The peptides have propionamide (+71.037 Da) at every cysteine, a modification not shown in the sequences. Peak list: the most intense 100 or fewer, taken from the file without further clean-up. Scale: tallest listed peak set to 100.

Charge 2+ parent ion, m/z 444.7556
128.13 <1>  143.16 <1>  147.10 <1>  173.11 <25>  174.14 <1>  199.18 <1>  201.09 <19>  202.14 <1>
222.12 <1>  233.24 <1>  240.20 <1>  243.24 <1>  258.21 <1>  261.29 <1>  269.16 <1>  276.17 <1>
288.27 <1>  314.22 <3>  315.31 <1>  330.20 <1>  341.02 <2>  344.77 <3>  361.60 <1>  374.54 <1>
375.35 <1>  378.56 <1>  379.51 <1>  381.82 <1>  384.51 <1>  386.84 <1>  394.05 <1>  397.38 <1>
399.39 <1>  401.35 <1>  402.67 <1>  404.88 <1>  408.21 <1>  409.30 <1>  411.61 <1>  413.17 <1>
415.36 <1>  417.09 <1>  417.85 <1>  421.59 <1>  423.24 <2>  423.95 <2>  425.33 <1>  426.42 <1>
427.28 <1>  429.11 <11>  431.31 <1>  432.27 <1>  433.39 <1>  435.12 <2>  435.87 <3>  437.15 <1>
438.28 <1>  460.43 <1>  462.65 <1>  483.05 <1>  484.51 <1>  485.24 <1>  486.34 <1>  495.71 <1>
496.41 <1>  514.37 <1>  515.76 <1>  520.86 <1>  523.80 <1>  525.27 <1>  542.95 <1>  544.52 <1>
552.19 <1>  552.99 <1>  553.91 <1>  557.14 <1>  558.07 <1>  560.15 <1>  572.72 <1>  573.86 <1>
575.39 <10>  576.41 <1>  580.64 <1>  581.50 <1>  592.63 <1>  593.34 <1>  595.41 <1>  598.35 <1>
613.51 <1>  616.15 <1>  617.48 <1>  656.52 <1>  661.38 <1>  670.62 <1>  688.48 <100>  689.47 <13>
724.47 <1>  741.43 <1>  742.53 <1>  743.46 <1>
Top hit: SILEAVEK
Conf.: high, 90%
Alternative assignments: none
Modifications: none
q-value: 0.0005
Organism: Clostridioides difficile
Stretches of unproven order: S1-I2, E4-K8
Assigned peaks:
- 173.11: a2
- 201.09: b2
- 314.22: b3
- 344.77: y6²⁺
- 435.87: p-H2O²⁺
- 575.39: y5
- 576.41: y5 iso1
- 688.48: y6
- 689.47: y6 iso1

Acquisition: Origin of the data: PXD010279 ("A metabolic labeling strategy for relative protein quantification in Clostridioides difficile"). Source species: Clostridioides difficile 630. Cytosolic protein from sonicated cells, 14N sample mixed 1:1 with 15N heavy standard, SDS-PAGE with 10 gel slices, in-gel trypsin digestion, iRT peptides; nanoLC C18 80 min gradient, LTQ Orbitrap Velos Pro, top-20 DDA. Sample details: strain: 630Δerm; material: cells; extract: cytosolic protein fraction; medium: brain heart infusion (BHI) complex medium; time: late exponential phase; internal standard: 15N-labelled cells grown on 15N-CDCM. Proteins were digested with trypsin. Data were collected with CID fragmentation on LTQ Orbitrap Velos. Fragment m/z values are accurate only to about 0.5.